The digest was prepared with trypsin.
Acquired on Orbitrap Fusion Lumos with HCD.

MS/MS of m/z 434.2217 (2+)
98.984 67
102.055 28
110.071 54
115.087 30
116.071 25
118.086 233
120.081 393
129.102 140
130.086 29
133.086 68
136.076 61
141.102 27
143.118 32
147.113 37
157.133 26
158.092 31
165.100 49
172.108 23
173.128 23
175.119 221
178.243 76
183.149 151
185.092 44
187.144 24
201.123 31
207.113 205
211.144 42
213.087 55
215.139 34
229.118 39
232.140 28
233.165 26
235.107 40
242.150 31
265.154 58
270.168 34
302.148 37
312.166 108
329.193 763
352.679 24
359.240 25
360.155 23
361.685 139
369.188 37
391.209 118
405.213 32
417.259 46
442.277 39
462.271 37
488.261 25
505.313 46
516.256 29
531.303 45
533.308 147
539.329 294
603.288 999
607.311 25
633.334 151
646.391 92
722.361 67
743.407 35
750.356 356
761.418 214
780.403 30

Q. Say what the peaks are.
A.
- y(1), 118.086
- F immonium, 120.081
- internal-PD-CO, 185.092
- a(2), 207.113
- internal-PD, 213.087
- b(2), 235.107
- y(2), 265.154
- b(5)++, 302.148
- internal-PDF, 360.155
- internal-RPD, 369.188
- b(3), 391.209
- b(4), 488.261
- internal-FRPD, 516.256
- b(5), 603.288
- y(5), 633.334
- a(6), 722.361
- b(6), 750.356
- y(6), 780.403

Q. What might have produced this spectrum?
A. SFRPDFV, probability 98%